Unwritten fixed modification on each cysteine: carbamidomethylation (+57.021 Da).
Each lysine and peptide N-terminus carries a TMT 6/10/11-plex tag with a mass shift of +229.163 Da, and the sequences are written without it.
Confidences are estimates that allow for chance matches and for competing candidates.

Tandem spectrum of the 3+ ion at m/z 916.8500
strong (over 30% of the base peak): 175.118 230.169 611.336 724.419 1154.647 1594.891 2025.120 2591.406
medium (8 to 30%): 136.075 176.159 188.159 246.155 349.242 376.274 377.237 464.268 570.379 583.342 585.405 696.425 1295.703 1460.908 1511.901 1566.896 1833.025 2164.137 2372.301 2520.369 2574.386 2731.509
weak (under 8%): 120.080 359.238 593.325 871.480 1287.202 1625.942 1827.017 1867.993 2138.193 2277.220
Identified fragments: 175.12 y1 +R; 246.16 y2 +A; 359.24 y3 +L; 585.41 y5 +LL; 1154.65 y10; 1511.90 y11 +K; 1625.94 y12 +N; 1827.02 y14 +SN; 2025.12 y16 +PT; 2138.19 y17 +L; 2372.30 y19 +SF; 377.24 b1 +F; 464.27 b2 +S; 611.34 b3 +F; 724.42 b4 +L; 1594.89 b10; 2164.14 b15; 2277.22 b16 +L; 593.33 b3-H2O; 349.24 a1; 583.34 a3; 696.43 a4; 1566.90 a10; 871.48 internal PTSNNK; 120.08 immonium F; 230.17 whole tag
Assignment: FSFLPTSNNKPSQQELLLAR
Confidence in the match: 0.99
Modified residues: only the fixed ones
Calculated mass: 2747.5376 Da
Precursor mass error: -3.4 ppm
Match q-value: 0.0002
From protein: 26S proteasome non-ATPase regulatory subunit 8 (NEMVEDRAFT_v1g190193, A7SIL7)
Protein positions: 44-63
Species: Nematostella vectensis

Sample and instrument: The sample derives from Nematostella vectensis. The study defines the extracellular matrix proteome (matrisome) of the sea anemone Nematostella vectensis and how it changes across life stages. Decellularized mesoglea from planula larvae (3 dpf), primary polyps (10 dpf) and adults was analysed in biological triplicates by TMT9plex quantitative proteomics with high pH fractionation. Sample details: material: decellularized mesoglea (extracellular matrix). The protease used was trypsin. Instrument used: Q Exactive.